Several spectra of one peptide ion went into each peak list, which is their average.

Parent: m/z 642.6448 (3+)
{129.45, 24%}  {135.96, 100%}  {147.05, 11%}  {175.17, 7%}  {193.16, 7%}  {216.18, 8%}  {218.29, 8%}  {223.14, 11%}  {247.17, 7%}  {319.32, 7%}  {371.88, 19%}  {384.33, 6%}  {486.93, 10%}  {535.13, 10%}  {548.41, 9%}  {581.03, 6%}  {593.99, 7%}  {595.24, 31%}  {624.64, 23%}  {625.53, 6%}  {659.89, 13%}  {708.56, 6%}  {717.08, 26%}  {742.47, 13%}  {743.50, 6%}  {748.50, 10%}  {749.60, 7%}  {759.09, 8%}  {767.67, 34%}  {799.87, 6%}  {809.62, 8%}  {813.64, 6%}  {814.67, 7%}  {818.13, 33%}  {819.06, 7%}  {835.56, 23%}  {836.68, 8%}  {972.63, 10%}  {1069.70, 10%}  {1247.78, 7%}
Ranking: {"AGYTTNASSTHSSISAATAK": "almost certain"}
Chemical formula: C79H128N24O32; Explained intensity: 59%; Cleavages seen: 11 of 19
Identified fragments: imm. Y 135.96 | y1+ or b3++ 147.05 | y2+ 218.29 | y3+ 319.32 | y10++ 486.93 | y6+ 548.41 | y13++ or b13-H2O++ 624.64 | y14++ 659.89 | y15++ 717.08 | y8+ 748.50 | y16++ 767.67 | y17++ 818.13 | y9+ 835.56 | y9+ isotope 836.68 | y10+ 972.63 | y13+ 1247.78

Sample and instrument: The material is from Zea mays. MS2 fragmentation method: HCD. Fragment masses are of low resolution, good to about 0.5 m/z.